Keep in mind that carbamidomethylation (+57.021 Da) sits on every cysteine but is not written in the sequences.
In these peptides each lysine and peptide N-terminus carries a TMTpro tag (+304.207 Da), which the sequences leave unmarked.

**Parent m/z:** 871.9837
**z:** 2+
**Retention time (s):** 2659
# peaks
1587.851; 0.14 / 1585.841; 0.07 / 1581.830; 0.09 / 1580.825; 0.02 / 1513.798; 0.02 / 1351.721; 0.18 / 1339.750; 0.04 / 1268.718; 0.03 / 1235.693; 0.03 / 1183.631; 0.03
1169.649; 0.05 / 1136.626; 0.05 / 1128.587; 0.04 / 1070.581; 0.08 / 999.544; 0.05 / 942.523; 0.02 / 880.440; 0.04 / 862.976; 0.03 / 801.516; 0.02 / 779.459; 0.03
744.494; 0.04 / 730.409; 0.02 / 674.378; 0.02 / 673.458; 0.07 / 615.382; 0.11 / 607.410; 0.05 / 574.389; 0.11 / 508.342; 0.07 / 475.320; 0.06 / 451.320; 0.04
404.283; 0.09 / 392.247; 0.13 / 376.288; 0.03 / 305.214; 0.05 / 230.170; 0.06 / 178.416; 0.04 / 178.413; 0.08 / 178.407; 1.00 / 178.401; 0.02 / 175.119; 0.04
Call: SPAGGPLEDVVIER [good, 90%]
Modifications: only the fixed ones; Formula: C70[13C]7H128N18[15N]2O25; Precursor mass error: -0.4 ppm; Matched intensity: 20%; Bond coverage: 6 of 13; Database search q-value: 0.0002; From protein: Peptidyl-prolyl cis-trans isomerase FKBP10 (FKBP10, Q96AY3); Organism: Homo sapiens; Termini: one end was not made by the enzyme; Order taken from the database: P2-A3, P6-E8, V10-E13
Fragment assignments: 175.12 y1 +R | 615.38 y5 | 730.41 y6 +D | 1183.63 y11 | 1351.72 y13 +PA | 392.25 b1 +S | 674.38 b5 | 1128.59 b9 | 862.98 precursor-18^2+ | 305.21 intact tag

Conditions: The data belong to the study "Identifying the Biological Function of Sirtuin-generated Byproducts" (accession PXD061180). Sample species: Homo sapiens. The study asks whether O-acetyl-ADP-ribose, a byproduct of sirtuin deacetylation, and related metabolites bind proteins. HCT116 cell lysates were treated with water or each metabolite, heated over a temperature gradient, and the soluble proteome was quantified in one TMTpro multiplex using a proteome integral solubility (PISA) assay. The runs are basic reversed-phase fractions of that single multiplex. Digested with trypsin. Fragmentation was carried out by HCD, with Orbitrap Fusion Lumos as the instrument.